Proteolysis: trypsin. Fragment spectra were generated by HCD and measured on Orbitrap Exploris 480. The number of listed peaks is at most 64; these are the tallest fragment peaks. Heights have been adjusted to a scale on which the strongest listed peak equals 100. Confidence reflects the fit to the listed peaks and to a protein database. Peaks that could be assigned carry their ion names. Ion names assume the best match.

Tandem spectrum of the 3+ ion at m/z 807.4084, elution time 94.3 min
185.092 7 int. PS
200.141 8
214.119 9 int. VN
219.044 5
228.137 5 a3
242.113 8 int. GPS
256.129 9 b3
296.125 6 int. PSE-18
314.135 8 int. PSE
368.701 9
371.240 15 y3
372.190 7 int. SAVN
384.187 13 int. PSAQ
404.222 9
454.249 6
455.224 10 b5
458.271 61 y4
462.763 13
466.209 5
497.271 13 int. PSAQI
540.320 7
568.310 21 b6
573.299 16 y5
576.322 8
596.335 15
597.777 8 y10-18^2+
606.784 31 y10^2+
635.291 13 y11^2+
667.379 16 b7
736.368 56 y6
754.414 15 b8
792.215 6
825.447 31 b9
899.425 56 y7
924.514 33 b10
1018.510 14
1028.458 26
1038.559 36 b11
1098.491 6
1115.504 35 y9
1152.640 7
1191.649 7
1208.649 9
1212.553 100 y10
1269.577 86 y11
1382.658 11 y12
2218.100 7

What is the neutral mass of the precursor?
2419.203 Da; that is (m/z − 1.00728) times 3.

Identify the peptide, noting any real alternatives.
APSAQIVSAVNLGPSEYYDSPVR
Posterior probability: 0.98
Other contenders: none